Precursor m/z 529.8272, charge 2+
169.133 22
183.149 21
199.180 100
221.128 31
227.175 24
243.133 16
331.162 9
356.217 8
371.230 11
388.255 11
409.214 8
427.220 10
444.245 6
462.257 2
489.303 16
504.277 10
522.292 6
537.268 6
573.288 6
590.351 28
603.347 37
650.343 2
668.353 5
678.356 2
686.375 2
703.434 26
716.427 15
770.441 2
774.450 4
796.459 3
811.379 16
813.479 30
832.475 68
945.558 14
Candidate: IIELTTQLK
Match confidence: near certain
Modifications: none | Backbone bonds with an ion: 6 of 8 | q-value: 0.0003 | From protein: Leucine-rich repeat-containing protein DDB_G0290503 isoform X1 (LOC106569441, A0ABM3CUI0) | Species: Salmo salar | Neutral mass: 1057.640 Da | Order not shown by the fragments: Q7-K9
Interpreted peaks: a2 at 199.180 | b2 at 227.175 | internal IE at 243.133 | internal TTQ at 331.162 | b3 at 356.217 | y3-NH3 at 371.230 | y3 at 388.255 | internal LTTQ at 444.245 | y4 at 489.303 | y5 at 590.351 | y6 at 703.434 | y7 at 832.475 | y8 at 945.558

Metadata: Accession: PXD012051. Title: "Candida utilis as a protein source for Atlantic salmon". organism=Salmo salar. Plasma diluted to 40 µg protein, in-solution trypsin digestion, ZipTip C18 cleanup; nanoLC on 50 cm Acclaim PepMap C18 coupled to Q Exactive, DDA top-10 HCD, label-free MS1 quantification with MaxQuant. Experimental condition: material: blood plasma. Proteins were subjected to digestion with trypsin. Which instrument? Q Exactive.